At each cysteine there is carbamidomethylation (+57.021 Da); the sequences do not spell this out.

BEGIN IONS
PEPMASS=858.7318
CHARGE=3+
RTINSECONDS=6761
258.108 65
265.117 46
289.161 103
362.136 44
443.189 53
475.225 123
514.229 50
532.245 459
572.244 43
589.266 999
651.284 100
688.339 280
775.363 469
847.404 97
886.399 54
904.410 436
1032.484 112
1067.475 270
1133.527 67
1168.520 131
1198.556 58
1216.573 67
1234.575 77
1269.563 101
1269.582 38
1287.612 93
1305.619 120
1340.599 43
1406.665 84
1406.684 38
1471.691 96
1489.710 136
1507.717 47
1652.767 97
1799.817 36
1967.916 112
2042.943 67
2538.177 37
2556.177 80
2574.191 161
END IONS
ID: [Acetyl]-SGAQGAHPVGQTTATTYESVGGGENR
Assignment confidence: firm, 99%
Mods: acetylation on the N-terminus
Molecular formula: C105H164N34O42
Bond coverage: 17 of 25
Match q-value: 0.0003
Assigned peaks: 258.11: b3; 265.12: internal TY; 289.16: y2; 443.19: b5; 475.23: y4; 514.23: b6; 532.25: y5; 572.24: y6-NH3; 589.27: y6; 651.28: b7; 688.34: y7; 775.36: y8; 847.40: b9; 1032.48: b11; 1067.48: y10; 1133.53: b12; 1168.52: y11; 1216.57: b13-H2O; 1234.58: b13; 1269.56: y12; 1287.61: b14-H2O; 1305.62: b14; 1340.60: y13; 1406.67: b15; 1489.71: b16-H2O; 1507.72: b16; 1652.77: b17-H2O; 1799.82: b18; 1967.92: b20-H2O; 2042.94: b21; 2574.19: p

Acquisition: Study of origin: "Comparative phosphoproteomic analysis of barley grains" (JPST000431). Sample details: organism: Hordeum vulgare; material: seed embryo; extract: phosphopeptide enrichment (HAMMOC). Protease for the digest: trypsin. Acquisition instrument: TripleTOF 5600.